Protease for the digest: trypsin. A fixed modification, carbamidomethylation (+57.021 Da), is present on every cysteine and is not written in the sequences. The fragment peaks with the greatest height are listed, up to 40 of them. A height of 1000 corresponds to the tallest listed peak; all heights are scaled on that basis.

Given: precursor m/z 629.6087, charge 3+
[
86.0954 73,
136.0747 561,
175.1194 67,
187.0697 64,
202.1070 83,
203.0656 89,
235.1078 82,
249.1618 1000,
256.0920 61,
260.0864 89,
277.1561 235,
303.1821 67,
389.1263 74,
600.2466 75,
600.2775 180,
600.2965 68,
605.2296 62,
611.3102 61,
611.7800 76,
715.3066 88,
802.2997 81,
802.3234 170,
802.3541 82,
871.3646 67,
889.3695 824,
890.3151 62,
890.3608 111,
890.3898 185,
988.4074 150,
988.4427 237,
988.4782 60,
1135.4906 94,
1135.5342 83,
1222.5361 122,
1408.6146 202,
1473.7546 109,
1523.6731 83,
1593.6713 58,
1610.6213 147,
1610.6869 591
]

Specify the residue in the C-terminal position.
R = arginine.

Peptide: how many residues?
16 amino acid residues.

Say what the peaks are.
175.1194  y1
303.1821  y2
600.2775  y4
715.3066  y5
802.3234  y6
889.3695  y7
988.4427  y8
1135.4906  y9
1222.5361  y10
611.7800  y10 2+
1408.6146  y12
1523.6731  y13
1610.6213  y14
277.1561  b2
871.3646  y7-H2O
1593.6713  y14-NH3
249.1618  a2
187.0697  int GE
203.0656  int SD
235.1078  int SF
260.0864  int SDG
86.0954  immonium L/I
136.0747  immonium Y
890.3608  y7 isotope

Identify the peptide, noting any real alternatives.
YLSDGESFVSSDCHQR (prob. 0.99)

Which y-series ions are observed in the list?
y1, y2, y4, y5, y6, y7, y8, y9, y10, y12, y13 and y14.